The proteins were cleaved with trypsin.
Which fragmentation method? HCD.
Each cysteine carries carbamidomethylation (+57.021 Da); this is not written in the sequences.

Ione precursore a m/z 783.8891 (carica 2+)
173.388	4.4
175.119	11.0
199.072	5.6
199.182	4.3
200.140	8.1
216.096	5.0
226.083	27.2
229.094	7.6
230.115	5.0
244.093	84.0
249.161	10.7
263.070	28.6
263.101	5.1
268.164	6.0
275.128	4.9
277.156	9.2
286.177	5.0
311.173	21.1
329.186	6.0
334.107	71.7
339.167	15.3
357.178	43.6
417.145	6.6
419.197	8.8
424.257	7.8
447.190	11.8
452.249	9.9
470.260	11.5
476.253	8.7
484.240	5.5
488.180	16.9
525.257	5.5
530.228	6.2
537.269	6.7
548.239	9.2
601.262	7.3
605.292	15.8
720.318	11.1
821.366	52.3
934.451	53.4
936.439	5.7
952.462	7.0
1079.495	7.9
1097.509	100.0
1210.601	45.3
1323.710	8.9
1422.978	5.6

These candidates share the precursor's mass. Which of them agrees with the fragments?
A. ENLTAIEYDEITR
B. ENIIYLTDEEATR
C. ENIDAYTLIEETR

ENIIYLTDEEATR, choice B.

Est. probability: 0.99
Assignments: 175.119 is y1; 216.096 is a2; 226.083 is b2-H2O; 244.093 is b2; 249.161 is int IY-CO; 277.156 is int IY; 329.186 is a3; 339.167 is b3-H2O; 357.178 is b3; 452.249 is b4-H2O; 470.260 is b4; 476.253 is y4; 605.292 is y5; 720.318 is y6; 821.366 is y7; 934.451 is y8; 1079.495 is y9-H2O; 1097.509 is y9; 1210.601 is y10